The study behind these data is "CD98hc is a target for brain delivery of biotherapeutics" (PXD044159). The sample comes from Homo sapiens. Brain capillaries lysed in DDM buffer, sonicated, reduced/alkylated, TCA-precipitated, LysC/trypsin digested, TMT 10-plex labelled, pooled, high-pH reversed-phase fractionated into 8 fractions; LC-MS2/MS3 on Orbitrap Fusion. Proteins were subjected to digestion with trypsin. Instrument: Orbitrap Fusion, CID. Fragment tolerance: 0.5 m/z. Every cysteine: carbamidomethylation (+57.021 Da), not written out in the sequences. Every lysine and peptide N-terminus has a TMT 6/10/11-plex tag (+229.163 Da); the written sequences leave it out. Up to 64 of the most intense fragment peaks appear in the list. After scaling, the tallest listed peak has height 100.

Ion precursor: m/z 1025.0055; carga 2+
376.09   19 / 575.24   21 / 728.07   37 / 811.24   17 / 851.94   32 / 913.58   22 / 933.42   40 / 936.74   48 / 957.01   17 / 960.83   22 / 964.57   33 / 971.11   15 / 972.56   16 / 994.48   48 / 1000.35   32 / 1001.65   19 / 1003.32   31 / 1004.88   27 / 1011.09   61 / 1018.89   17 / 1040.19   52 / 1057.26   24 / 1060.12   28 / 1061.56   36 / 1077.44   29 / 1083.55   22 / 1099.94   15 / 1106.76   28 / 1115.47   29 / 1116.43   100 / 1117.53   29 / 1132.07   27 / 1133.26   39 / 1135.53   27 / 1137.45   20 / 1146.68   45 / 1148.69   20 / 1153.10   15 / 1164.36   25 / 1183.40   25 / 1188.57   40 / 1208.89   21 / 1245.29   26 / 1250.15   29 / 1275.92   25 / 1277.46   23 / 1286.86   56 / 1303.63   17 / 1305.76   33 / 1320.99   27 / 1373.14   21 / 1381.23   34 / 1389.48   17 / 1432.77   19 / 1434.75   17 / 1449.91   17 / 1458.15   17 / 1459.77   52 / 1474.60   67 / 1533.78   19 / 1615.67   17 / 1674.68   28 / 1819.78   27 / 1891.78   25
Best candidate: GFMYWSDWGDQAK (confidence 95%)
Chemical formula: C90[13C]8H135N19[15N]2O25S
Monoisotopic mass: 2047.9868 Da
Share of listed intensity explained: 21%
Bond coverage: 7 of 12
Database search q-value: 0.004
Source protein: Low-density lipoprotein receptor-related protein 8 (LRP8, Q14114)
Protein positions: 552-564
Precursor neutral mass: 2047.996 Da
Explained peaks:
  376.09 y1
  575.24 y3
  728.07 b4
  933.42 y6
  1001.65 b6
  1116.43 b7
  1117.53 b7 iso1
  1135.53 y8
  1303.63 y9-H2O
  1474.60 b10
  1615.67 y11